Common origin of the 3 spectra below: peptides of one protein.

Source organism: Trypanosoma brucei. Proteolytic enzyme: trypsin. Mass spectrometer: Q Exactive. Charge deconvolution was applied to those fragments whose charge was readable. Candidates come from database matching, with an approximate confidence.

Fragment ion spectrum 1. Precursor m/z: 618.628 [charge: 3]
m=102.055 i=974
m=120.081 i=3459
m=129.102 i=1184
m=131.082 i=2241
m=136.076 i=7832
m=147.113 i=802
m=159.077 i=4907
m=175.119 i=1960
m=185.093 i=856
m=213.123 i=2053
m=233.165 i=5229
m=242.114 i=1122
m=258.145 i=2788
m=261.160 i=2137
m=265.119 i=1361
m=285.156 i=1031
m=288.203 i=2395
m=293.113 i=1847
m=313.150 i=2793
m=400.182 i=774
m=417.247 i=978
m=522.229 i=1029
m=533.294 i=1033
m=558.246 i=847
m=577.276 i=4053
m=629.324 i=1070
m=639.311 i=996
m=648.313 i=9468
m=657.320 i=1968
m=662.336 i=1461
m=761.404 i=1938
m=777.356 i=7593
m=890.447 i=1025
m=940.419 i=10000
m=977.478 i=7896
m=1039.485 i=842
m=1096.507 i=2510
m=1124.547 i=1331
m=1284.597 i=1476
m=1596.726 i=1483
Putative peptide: SAVPSGASTGVYEAC(+57.02)ELR
Estimated probability: 99%
Fragment annotation:
ion	m/z
y1	175.119
y2	288.203
y3	417.247
y4	577.276
y5	648.313
y6	777.356
y7	940.419
y8	1039.485
y9	1096.507
y11	1284.597
y15	1596.726
b2	159.077
b3	258.145
b8	657.320
b8-H2O	639.311
a2	131.082
a8	629.324
internal-PS	185.093
internal-PSG	242.114
internal-YE-CO	265.119
internal-YE	293.113
internal-PSGA	313.150
internal-PSGAS	400.182
imm E	102.055
imm Y	136.076

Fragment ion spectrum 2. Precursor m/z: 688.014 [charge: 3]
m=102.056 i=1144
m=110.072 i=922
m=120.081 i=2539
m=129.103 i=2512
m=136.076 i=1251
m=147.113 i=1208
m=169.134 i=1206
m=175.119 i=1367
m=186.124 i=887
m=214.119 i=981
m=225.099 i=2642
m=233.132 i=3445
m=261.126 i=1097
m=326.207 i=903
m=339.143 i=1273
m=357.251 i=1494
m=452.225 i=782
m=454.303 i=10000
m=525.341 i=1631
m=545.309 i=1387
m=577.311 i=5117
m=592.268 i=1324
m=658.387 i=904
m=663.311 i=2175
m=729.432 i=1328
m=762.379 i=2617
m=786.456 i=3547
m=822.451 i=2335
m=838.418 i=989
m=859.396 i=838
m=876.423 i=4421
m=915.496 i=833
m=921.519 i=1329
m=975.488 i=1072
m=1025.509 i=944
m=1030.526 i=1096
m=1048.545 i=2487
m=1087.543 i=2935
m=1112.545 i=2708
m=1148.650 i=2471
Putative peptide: KYGQDAVNVGDEGGFAPPIK
Estimated probability: 99%
Fragment annotation:
ion	m/z
y1	147.113
y3	357.251
y4	454.303
y5	525.341
y7	729.432
y8	786.456
y9	915.496
y10	1030.526
y11	1087.543
b5	592.268
b6	663.311
b7	762.379
b8	876.423
b9	975.488
y1-H2O	129.103
b8-NH3	859.396
internal-VN-CO	186.124
internal-VN	214.119
imm E	102.056
imm F	120.081
imm Y	136.076

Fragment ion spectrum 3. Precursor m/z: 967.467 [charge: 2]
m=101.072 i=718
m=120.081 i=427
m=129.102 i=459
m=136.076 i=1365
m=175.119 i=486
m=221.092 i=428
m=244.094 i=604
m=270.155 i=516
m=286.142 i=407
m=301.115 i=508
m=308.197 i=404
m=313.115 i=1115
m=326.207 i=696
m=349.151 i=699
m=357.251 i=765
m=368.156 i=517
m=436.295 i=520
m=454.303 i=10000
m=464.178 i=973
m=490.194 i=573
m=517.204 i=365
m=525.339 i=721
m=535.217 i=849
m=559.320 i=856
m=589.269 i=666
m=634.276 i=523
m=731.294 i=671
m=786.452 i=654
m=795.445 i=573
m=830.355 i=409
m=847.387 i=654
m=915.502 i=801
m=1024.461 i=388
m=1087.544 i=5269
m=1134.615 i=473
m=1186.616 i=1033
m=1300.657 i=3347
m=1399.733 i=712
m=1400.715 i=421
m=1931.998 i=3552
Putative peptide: YGQDAVNVGDEGGFAPPIK
Estimated probability: 99%
Fragment annotation:
ion	m/z
y3	357.251
y4	454.303
y5	525.339
y8	786.452
y9	915.502
y11	1087.544
y12	1186.616
y13	1300.657
y14	1399.733
b2	221.092
b3	349.151
b4	464.178
b5	535.217
b6	634.276
b8	847.387
y1-H2O	129.102
y4-H2O	436.295
b5-H2O	517.204
b7-NH3	731.294
internal-QD	244.094
internal-DAV	286.142
internal-GQD	301.115
internal-PPI	308.197
imm Q	101.072
imm F	120.081
imm Y	136.076

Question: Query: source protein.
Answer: phosphopyruvate hydratase (Tb10.70.4740, Q38BV6).

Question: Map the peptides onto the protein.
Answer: SAVPSGASTGVYEACELR (33-50), KYGQDAVNVGDEGGFAPPIK (197-216), YGQDAVNVGDEGGFAPPIK (198-216).

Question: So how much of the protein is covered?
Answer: The covered part amounts to 38 of 429 residues (9%).